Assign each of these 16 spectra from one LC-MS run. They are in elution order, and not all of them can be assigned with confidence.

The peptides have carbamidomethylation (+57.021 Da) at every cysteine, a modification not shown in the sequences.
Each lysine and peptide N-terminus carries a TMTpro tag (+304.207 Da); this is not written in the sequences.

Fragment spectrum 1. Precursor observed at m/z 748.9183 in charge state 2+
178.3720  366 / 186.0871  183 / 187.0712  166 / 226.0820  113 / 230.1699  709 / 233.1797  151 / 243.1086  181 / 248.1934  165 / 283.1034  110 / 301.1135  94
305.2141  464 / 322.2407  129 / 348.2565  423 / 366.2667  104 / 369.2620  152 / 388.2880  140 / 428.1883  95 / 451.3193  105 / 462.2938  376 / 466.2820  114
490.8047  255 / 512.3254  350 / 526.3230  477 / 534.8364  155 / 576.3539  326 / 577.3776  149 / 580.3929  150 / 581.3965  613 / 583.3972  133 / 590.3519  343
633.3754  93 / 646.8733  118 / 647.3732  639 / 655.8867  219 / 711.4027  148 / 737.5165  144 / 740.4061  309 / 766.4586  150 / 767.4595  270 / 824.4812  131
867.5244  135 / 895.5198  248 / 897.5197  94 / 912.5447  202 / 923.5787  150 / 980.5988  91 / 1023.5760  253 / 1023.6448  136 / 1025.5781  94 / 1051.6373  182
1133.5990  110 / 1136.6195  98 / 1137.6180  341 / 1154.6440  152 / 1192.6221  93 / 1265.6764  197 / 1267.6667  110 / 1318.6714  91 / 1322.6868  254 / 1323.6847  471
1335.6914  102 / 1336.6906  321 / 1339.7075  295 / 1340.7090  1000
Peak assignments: no assignments
Proposed peptides: no confident match

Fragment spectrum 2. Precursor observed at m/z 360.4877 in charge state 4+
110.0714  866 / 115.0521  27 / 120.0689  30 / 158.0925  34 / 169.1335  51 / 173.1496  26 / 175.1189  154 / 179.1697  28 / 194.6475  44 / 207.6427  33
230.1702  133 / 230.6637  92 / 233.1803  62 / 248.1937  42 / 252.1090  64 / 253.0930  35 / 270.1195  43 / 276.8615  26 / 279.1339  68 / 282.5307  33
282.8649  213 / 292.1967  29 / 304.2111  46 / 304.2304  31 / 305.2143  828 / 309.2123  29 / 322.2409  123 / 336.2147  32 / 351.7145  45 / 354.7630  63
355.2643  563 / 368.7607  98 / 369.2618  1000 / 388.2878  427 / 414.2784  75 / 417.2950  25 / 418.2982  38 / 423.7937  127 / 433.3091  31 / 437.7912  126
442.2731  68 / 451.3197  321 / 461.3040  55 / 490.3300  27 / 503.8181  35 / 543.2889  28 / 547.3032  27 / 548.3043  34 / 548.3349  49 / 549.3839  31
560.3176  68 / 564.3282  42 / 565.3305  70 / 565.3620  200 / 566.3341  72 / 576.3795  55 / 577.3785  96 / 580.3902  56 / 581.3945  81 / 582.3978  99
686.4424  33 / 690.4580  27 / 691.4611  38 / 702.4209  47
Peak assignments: no assignments
Proposed peptides: none found

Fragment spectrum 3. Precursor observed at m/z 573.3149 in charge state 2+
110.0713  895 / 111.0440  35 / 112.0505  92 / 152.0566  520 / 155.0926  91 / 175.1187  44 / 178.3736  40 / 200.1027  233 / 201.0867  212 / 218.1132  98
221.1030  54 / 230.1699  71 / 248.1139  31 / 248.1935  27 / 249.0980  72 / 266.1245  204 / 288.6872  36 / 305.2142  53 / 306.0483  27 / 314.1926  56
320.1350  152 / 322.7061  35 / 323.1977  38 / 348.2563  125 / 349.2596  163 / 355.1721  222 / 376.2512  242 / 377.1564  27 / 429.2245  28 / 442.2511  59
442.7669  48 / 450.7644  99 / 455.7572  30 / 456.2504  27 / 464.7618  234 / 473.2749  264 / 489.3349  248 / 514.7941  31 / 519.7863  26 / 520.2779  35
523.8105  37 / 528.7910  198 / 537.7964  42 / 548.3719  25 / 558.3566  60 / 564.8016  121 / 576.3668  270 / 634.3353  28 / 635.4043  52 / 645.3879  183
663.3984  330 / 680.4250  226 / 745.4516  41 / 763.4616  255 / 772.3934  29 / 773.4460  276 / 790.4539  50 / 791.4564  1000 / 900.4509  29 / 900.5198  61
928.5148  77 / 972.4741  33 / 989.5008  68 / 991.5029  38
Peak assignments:
mz,ion
175.1187,y1
305.2142,cleaved tag
348.2563,a1
376.2512,b1
489.3349,b2
548.3719,a3
558.3566,b3-H2O
564.8016,prec-NH3++
576.3668,b3
Proposed peptides: {"AISIT(ph)TR": "unlikely, 15%", "AISITT(ph)R": "unlikely, 15%"}
The peaks do not settle the modification site.

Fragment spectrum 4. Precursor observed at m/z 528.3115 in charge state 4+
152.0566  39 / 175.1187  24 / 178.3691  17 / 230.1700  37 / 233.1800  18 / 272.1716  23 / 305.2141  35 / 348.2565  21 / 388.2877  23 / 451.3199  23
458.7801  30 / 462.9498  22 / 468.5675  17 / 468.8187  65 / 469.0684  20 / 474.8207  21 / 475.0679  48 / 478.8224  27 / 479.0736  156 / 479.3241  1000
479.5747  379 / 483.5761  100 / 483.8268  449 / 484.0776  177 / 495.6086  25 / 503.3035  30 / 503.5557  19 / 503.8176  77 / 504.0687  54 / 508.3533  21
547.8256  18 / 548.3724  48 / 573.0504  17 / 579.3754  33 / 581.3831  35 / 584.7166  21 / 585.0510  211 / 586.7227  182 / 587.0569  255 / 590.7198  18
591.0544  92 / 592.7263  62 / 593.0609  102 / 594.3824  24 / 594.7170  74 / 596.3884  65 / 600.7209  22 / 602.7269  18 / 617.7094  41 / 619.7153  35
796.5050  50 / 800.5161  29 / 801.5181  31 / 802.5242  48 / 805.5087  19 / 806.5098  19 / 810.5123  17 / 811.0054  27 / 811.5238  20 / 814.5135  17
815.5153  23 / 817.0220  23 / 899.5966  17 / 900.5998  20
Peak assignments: no assignments
Proposed peptides: no confident match

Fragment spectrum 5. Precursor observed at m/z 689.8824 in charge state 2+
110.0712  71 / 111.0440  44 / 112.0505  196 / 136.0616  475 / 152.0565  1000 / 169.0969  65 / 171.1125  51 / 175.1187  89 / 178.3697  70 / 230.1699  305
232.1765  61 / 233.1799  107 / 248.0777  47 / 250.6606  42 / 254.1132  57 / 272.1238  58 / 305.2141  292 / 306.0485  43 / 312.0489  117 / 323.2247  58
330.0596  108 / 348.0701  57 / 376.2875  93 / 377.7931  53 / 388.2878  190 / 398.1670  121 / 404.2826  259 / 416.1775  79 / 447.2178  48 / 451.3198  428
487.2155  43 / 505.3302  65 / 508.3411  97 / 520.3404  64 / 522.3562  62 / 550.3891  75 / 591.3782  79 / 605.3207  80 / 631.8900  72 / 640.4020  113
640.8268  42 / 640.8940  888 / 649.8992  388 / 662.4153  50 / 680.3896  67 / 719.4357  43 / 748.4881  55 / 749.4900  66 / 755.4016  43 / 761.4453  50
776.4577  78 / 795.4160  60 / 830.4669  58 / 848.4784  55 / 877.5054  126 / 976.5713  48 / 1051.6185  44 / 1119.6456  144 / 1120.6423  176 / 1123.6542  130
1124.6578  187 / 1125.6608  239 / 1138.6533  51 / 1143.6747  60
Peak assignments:
mz,ion
305.2141,cleaved tag
376.2875,a1
404.2826,b1
451.3198,y1
505.3302,b2
520.3404,y2-H3PO4
591.3782,y3-H3PO4
640.8940,prec-H3PO4++
662.4153,y4-H3PO4
719.4357,y5-H3PO4
761.4453,b6
776.4577,y6-H3PO4
830.4669,b7-H3PO4
877.5054,y7-H3PO4
Proposed peptides: {"VTGGAAS(ph)K": "confident, 98%"}
Calculated monoisotopic mass: 1377.7514 Da | Backbone bonds with an ion: 4 of 7 | Protein match: Large ribosomal subunit protein uL29 (Rpl35, Q6ZWV7) | Location: 36-43

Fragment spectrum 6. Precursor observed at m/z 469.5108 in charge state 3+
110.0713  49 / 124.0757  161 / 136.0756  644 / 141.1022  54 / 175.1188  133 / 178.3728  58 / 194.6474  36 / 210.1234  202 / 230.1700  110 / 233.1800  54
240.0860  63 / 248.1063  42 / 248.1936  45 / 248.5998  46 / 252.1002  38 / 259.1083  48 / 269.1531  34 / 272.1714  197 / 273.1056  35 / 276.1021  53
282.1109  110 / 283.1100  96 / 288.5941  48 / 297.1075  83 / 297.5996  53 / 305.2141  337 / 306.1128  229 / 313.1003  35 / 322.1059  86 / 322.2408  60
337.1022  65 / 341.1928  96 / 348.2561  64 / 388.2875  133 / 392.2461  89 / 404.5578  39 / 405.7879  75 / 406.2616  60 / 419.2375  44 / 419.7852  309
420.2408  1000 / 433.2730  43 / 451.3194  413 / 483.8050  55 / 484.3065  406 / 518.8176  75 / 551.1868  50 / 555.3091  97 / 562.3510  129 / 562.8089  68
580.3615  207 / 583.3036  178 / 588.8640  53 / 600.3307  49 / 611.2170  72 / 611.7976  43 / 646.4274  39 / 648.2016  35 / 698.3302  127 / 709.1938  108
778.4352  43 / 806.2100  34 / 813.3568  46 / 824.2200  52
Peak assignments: no assignments
Proposed peptides: no confident match

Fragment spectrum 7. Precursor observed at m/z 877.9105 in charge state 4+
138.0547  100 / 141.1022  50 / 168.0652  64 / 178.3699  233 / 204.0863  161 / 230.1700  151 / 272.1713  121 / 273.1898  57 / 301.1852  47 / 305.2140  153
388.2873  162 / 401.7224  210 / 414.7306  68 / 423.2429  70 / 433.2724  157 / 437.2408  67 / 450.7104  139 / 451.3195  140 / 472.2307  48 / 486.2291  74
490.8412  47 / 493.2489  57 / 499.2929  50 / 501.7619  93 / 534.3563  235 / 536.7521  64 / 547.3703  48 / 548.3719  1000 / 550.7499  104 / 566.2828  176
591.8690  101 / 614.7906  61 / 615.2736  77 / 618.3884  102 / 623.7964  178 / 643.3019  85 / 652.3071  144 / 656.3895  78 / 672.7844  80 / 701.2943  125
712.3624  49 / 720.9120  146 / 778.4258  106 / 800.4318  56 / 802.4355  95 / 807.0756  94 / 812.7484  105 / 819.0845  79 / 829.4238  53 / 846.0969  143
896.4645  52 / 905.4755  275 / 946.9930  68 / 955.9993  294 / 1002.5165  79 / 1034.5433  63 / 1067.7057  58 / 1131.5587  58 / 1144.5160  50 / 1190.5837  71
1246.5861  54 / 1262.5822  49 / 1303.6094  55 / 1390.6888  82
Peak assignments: no assignments
Proposed peptides: unassigned

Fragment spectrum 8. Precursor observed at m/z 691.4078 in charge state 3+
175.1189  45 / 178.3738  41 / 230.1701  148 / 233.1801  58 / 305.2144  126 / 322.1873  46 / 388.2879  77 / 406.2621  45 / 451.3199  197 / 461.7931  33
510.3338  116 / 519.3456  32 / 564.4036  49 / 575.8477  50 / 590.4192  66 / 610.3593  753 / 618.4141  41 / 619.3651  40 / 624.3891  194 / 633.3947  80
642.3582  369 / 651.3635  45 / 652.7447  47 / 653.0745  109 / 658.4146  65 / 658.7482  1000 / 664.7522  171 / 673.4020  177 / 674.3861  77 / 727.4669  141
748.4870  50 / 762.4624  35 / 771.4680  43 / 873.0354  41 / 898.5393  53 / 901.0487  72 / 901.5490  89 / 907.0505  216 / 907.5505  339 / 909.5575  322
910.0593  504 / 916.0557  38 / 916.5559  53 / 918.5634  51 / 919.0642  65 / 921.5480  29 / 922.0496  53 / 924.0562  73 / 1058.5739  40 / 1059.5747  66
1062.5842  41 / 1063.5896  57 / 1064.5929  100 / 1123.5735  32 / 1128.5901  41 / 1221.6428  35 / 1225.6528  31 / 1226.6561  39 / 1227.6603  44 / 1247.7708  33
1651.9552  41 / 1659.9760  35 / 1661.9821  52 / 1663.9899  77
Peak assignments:
mz,ion
305.2144,cleaved tag
451.3199,y1
510.3338,b4-H3PO4++
564.4036,y2
624.3891,b6-H3PO4++
658.7482,prec-H3PO4+++
727.4669,y3
762.4624,b8-H3PO4++
1247.7708,b6-H3PO4
Proposed peptides: {"RKGS(ph)LDYLK": "likely, 80%"}

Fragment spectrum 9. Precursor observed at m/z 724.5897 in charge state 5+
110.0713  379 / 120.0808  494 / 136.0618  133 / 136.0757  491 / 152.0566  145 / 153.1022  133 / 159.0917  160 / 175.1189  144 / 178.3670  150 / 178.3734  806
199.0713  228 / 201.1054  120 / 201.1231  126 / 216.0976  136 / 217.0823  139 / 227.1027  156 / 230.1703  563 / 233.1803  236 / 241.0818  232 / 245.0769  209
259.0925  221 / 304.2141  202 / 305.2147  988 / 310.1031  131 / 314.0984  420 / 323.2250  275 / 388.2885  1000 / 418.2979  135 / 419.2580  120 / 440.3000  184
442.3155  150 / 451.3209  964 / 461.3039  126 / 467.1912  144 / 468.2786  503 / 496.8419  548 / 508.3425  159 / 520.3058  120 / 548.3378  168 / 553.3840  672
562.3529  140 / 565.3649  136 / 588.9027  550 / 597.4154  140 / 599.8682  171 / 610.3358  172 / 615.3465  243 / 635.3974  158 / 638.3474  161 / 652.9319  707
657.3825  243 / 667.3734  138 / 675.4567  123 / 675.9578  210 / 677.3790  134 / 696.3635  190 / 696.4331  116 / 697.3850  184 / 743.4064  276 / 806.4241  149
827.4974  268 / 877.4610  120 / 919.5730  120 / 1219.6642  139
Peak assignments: no assignments
Proposed peptides: none found

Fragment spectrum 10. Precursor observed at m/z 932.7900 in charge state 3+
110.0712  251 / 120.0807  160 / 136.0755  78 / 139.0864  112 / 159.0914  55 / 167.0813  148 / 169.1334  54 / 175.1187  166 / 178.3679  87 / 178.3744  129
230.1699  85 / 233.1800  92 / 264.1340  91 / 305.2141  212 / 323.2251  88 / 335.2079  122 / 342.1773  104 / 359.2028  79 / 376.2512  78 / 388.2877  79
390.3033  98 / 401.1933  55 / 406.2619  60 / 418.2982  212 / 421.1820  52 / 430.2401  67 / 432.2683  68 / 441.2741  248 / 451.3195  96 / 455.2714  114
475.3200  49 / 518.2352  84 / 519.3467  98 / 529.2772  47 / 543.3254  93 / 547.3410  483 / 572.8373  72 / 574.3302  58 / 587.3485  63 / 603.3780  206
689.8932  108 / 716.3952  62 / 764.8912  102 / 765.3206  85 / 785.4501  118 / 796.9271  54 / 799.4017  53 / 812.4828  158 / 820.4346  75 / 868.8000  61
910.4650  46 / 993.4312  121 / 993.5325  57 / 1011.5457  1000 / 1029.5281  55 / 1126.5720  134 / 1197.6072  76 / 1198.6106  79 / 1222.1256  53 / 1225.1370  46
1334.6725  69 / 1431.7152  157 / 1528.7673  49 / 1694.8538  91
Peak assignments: no assignments
Proposed peptides: no reliable match

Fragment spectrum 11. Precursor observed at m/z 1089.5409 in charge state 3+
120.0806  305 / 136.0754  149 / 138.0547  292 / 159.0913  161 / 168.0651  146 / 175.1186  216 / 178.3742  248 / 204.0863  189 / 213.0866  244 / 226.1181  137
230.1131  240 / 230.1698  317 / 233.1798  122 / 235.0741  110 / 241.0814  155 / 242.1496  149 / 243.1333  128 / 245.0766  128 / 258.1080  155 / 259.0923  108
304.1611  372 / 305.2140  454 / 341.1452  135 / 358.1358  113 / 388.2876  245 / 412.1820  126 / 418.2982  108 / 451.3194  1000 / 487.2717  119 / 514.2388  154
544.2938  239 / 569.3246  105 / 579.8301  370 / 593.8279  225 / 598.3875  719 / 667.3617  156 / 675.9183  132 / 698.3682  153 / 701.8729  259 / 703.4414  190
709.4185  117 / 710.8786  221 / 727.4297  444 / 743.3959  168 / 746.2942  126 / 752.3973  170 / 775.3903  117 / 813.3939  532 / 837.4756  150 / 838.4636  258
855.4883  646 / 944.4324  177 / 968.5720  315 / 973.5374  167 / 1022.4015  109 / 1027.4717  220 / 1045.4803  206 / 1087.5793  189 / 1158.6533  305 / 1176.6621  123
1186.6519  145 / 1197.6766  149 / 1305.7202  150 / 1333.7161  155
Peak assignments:
mz,ion
120.0806,imm. F
230.1131,QT internal
235.0741,SM(ox) internal
242.1496,QI internal
243.1333,IE internal
258.1080,EQ internal
305.2140,cleaved tag
451.3194,y1
487.2717,b7-H3PO4++
544.2938,b8-H3PO4++
593.8279,b9-H3PO4++
598.3875,y2
667.3617,b10-H3PO4++
703.4414,b3
709.4185,y3-H2O
710.8786,b11-H3PO4++
727.4297,y3
837.4756,y4-H2O
838.4636,y4-NH3
855.4883,y4
968.5720,y5
973.5374,b7-H3PO4
1087.5793,b8-H3PO4
1186.6519,b9-H3PO4
1197.6766,y7
1333.7161,b10-H3PO4
Proposed peptides: {"RIEGGSS(ph)NVFSM(ox)FEQTQIQEFK": "likely, 70%", "RIEGGS(ph)SNVFSM(ox)FEQTQIQEFK": "unlikely, 30%"}
The peaks do not settle the modification site.

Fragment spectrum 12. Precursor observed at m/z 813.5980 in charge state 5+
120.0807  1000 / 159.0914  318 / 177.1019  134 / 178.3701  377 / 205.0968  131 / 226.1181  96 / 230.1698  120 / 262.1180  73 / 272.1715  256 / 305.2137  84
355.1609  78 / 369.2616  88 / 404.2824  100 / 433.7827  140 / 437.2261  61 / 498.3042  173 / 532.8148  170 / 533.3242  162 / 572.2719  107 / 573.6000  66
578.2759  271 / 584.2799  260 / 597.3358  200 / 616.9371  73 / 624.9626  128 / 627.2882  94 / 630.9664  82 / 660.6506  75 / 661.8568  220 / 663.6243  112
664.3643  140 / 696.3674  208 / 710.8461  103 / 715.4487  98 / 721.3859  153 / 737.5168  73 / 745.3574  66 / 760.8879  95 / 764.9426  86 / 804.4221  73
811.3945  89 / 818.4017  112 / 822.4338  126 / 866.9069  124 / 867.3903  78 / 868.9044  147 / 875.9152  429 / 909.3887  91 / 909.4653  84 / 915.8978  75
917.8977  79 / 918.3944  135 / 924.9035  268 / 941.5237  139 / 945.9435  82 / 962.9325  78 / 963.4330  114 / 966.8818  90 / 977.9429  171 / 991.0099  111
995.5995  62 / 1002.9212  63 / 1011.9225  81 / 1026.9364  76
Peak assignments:
mz,ion
159.0914,imm. W
272.1715,y2
305.2137,cleaved tag
404.2824,b1
533.3242,b2
664.3643,b3
721.3859,b4
804.4221,b5-H2O
822.4338,b5
909.4653,b6
941.5237,y14-H3PO4++
Proposed peptides: {"VEMGTSSQNDVDMSWIPQETLNQINKAS(ph)PR": "likely, 80%", "VEMGTSSQNDVDMSWIPQET(ph)LNQINKASPR": "unlikely, 5%"}
The peaks do not settle the modification site.
Protein match: Translocon-associated protein subunit alpha (Ssr1, Q9CY50) | Location: 241-270

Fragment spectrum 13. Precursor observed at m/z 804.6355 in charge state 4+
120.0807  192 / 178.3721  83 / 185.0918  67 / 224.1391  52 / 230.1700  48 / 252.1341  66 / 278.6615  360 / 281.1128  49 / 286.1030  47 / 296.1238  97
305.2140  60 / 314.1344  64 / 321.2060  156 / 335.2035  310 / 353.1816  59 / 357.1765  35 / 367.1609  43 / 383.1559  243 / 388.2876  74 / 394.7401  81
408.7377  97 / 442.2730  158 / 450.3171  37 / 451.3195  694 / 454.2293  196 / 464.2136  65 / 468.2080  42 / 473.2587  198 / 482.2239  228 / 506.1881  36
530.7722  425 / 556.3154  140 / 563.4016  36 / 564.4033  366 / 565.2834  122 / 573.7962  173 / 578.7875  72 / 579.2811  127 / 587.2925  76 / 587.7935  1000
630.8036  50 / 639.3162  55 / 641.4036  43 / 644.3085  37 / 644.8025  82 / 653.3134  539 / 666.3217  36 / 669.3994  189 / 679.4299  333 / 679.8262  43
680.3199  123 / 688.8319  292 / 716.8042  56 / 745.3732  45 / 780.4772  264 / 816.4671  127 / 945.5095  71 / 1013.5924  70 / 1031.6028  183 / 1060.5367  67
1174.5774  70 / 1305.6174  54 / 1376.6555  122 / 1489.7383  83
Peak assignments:
mz,ion
120.0807,imm. F
185.0918,PS internal
278.6615,b2++
296.1238,PSE-H2O internal
305.2140,cleaved tag
314.1344,PSE internal
335.2035,b3++
408.7377,b4++
442.2730,b1
451.3195,y1
473.2587,b5++
506.1881,FEDN internal
530.7722,b6++
556.3154,b2
564.4033,y2
578.7875,b7-H2O++
579.2811,b7-NH3++
587.7935,b7++
641.4036,a3
644.3085,b8-H2O++
644.8025,b8-NH3++
653.3134,b8++
669.3994,b3
679.4299,y3
679.8262,b9-H2O++
680.3199,b9-NH3++
688.8319,b9++
745.3732,b10++
780.4772,y4
816.4671,b4
945.5095,b5
1060.5367,b6
1174.5774,b7
1305.6174,b8
1376.6555,b9
1489.7383,b10
Proposed peptides: {"HNLFEDNMALPSESVS(ph)S(ph)LTDLK": "unlikely, 30%", "HNLFEDNMALPSES(ph)VS(ph)SLTDLK": "unlikely, 20%", "HNLFEDNMALPS(ph)ESVS(ph)SLTDLK": "unlikely, 15%", "HNLFEDNMALPSES(ph)VSS(ph)LTDLK": "unlikely, 10%"}
The peaks do not settle the modification site.

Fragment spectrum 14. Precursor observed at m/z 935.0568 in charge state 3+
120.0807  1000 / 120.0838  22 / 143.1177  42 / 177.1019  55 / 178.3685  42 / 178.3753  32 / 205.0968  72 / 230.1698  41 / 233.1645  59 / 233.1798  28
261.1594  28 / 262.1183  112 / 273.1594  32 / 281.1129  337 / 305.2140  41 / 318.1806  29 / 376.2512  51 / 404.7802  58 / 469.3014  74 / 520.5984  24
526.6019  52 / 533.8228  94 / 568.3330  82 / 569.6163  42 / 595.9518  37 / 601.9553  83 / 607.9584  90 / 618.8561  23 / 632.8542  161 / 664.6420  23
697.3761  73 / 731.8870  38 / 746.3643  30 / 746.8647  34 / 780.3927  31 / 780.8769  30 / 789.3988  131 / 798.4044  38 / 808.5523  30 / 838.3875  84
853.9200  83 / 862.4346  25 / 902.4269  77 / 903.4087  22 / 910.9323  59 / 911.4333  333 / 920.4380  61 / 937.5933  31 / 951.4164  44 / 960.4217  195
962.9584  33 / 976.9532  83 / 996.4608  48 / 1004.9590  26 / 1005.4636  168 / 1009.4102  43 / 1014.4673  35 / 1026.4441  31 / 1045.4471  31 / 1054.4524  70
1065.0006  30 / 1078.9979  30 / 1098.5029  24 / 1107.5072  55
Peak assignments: no assignments
Proposed peptides: unknown

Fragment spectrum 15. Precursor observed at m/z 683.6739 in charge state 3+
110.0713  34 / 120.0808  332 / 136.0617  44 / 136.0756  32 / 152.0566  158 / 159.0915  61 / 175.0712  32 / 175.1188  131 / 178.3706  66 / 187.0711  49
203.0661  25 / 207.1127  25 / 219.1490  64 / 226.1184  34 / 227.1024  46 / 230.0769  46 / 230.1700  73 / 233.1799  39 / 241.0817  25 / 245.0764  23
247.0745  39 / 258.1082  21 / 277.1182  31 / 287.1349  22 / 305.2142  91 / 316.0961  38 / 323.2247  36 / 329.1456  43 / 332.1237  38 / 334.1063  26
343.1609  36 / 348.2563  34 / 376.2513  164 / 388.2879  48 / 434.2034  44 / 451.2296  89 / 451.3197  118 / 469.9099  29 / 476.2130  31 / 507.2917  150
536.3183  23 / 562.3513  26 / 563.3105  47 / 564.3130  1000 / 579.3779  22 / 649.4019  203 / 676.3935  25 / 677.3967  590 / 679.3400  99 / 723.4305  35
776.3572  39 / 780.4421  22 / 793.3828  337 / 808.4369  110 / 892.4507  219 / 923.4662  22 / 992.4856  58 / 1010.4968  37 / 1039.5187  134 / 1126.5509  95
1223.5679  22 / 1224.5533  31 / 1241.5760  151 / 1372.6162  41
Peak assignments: no assignments
Proposed peptides: no reliable match

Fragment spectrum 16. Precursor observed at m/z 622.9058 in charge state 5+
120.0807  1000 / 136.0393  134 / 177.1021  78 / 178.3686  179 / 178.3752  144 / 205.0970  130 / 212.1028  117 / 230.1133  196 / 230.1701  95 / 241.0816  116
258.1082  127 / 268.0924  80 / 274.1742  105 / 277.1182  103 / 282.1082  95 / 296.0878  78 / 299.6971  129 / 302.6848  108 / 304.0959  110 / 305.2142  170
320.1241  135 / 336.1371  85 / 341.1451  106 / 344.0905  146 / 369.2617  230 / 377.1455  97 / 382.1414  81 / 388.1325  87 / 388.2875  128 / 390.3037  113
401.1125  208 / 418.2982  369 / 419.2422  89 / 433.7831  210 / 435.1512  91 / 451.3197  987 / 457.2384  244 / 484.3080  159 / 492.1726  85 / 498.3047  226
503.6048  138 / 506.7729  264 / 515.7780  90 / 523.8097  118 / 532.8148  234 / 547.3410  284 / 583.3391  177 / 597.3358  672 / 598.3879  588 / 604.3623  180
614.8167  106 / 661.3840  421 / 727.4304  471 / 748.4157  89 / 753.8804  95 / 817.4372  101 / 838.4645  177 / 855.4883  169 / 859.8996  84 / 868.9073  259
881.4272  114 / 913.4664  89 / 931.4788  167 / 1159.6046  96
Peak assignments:
mz,ion
120.0807,imm. F
212.1028,QT-H2O internal
230.1133,QT internal
258.1082,EQ internal
277.1182,FE internal
299.6971,y2++
305.2142,cleaved tag
382.1414,FSM(ox) internal
390.3037,a1
418.2982,b1
419.2422,y4-H2O++
451.3197,y1
547.3410,b2
598.3879,y2
604.3623,b3
661.3840,b4
727.4304,y3
748.4157,b5
817.4372,b6-H3PO4
838.4645,y4-NH3
855.4883,y4
931.4788,b7-H3PO4
Proposed peptides: {"IEGGSS(ph)NVFSM(ox)FEQTQIQEFK": "probable, 95%"}
Calculated monoisotopic mass: 3109.4965 Da | Backbone bonds with an ion: 9 of 20

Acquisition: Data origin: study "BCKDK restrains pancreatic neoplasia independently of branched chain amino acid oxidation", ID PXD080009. Origin (species): Mus musculus. The protein sample was treated with trypsin for digestion. Measured on Orbitrap Fusion Lumos (HCD).